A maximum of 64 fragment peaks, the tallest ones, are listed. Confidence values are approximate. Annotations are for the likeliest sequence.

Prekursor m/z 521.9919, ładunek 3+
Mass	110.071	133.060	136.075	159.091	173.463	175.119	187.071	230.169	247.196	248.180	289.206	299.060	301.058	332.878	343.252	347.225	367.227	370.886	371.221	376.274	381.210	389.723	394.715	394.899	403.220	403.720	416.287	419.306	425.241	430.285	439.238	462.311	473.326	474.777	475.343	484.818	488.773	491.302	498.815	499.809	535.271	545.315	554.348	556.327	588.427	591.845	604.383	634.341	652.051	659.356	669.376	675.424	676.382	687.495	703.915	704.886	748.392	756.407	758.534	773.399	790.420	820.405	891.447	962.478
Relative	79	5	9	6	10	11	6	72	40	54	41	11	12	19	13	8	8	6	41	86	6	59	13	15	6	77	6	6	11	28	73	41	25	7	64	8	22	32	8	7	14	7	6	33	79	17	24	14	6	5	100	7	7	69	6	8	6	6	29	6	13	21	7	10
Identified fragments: 110.07 [Imm-H], 230.17 [cleaved tag], 343.25 [b1+], 376.27 [y1+], 394.72 [b5-H2O++], 403.72 [b5++], 439.24 [b6++], 475.34 [y2+], 488.77 [b7++], 545.32 [b8++], 554.35 [b3+], 588.43 [y3+], 669.38 [b4+], 687.50 [y4+], 758.53 [y5+]
Putative peptide: [+229.1629]-LPNDHAVLVK[+229.1629] - 0.99
Modified residues: a TMT 6/10/11-plex tag on the N-terminus and a TMT 6/10/11-plex tag on K10; Theoretical neutral mass: 1562.9550 Da; Share of listed intensity explained: 51%; Bonds covered: 8 of 9; Protein match: Condensin complex subunit 1 (CTHT_0049230, G0SB82); Location: 820-829; Neutral mass: 1562.954 Da

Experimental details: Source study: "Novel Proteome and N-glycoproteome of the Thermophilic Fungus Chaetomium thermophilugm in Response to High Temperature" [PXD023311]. The biological material was derived from Thermochaetoides thermophila. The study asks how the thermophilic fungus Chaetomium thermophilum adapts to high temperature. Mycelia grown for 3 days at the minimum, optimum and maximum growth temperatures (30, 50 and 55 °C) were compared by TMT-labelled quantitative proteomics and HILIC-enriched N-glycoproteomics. The enzyme used for digestion was trypsin. Spectra from Q Exactive Plus, fragmentation method HCD.